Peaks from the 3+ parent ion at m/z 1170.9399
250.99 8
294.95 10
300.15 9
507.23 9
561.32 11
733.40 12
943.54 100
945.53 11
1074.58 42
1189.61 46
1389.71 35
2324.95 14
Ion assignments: 300.15 GEL internal, 561.32 y5, 733.40 y7, 943.54 y9, 1074.58 y10, 1189.61 y11, 1389.71 y13
Assignment: VFGELAPHPLLTYAVEQNAASLDMPIATLAAMR
How sure: uncertain
Precursor neutral mass: 3509.798 Da

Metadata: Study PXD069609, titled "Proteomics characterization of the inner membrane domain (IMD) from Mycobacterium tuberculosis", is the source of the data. Species sampled: Mycobacterium tuberculosis TBR27. Membrane fractions pelleted, SDS-PAGE short run, in-gel trypsin digestion; nanoLC on C18 column, 150 min gradient, Q Exactive DDA, HCD. The enzyme used for digestion was trypsin. Spectra were acquired on Q Exactive.